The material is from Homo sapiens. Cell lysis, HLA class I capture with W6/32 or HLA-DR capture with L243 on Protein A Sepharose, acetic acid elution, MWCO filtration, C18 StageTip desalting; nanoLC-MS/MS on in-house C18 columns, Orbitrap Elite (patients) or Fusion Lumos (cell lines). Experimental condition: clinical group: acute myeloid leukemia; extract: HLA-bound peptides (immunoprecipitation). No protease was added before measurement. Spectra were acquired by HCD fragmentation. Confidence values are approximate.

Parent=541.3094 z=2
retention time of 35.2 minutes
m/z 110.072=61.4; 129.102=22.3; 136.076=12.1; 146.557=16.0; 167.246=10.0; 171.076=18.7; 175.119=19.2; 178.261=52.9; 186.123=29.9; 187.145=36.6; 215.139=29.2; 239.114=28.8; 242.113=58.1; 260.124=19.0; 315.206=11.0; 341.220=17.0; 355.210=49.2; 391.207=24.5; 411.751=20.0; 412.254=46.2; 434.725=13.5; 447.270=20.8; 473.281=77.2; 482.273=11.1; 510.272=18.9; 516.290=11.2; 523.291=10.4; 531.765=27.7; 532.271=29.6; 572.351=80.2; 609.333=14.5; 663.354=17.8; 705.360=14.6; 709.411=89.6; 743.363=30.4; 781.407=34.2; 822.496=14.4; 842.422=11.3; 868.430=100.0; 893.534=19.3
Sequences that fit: {"STALHVAVQR": "99%"}
Elemental formula: C46H80N16O14
Bonds covered: 6 of 9
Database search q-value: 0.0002
Taxon: Homo sapiens
Order not fixed by the main ion series: S1-T2, A7-Q9
Assigned peaks: Imm-H (110.072) | b2-H2O (171.076) | y1 (175.119) | b3-H2O (242.113) | b3 (260.124) | y6²⁺ (355.210) | y7²⁺ (411.751) | y8²⁺ (447.270) | y4 (473.281) | a5 (482.273) | b5 (510.272) | y5 (572.351) | b6 (609.333) | y6 (709.411) | y7 (822.496) | y8 (893.534)